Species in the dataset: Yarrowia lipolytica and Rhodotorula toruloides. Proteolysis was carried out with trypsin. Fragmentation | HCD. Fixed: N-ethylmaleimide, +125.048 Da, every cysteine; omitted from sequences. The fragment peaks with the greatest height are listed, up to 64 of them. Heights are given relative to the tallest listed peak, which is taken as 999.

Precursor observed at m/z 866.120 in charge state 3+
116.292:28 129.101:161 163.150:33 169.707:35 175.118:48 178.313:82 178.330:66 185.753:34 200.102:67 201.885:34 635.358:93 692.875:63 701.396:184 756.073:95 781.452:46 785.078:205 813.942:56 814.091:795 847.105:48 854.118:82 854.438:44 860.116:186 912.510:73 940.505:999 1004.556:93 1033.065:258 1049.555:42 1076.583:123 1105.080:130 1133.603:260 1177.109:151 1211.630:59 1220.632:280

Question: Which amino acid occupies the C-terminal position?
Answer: R (arginine).

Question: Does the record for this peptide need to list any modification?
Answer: The answer is no.

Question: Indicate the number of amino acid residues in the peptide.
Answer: Its length is 25 residues.

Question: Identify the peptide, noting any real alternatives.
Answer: GVSSGGSGKPGVLEDETQLPAWLRR
Match probability: 99%
Competing matches: none in contention

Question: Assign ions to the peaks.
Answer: 175.118 [y1]; 635.358 [y10++]; 692.875 [y11++]; 813.942 [y13++]; 940.505 [y16++]; 1004.556 [y17++]; 1033.065 [y18++]; 1076.583 [y19++]; 1105.080 [y20++]; 1133.603 [y21++]; 1177.109 [y22++]; 785.078 [y22+++]; 1220.632 [y23++]; 814.091 [y23+++]; 1211.630 [b24++]; 781.452 [y6-NH3]; 129.101 [a2]; 860.116 [prec-H2O+++]